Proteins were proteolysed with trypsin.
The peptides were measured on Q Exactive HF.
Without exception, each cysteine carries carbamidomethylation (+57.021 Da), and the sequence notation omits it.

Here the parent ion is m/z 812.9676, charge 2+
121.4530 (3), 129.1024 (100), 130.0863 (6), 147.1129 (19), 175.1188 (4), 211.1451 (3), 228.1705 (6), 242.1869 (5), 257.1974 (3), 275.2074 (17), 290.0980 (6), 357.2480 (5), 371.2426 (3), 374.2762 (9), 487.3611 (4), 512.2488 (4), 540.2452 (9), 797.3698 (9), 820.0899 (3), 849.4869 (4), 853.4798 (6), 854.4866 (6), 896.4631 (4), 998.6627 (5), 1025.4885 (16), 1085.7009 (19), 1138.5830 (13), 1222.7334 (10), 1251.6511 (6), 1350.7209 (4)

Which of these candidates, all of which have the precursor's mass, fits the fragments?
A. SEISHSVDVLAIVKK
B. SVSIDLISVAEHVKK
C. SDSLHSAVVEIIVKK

Candidate C. Count the b and y ions that match: 7 for A, 5 for B and 15 for C.

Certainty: near certain
Peaks accounted for:
m/z 129.1024: y(1)-H2O
m/z 130.0863: y(1)-NH3
m/z 147.1129: y(1)
m/z 228.1705: internal-VK
m/z 257.1974: y(2)-H2O
m/z 275.2074: y(2)
m/z 290.0980: b(3)
m/z 357.2480: y(3)-NH3
m/z 374.2762: y(3)
m/z 487.3611: y(4)
m/z 512.2488: a(5)
m/z 540.2452: b(5)
m/z 797.3698: b(8)
m/z 896.4631: b(9)
m/z 998.6627: y(9)
m/z 1025.4885: b(10)
m/z 1085.7009: y(10)
m/z 1138.5830: b(11)
m/z 1222.7334: y(11)
m/z 1251.6511: b(12)
m/z 1350.7209: b(13)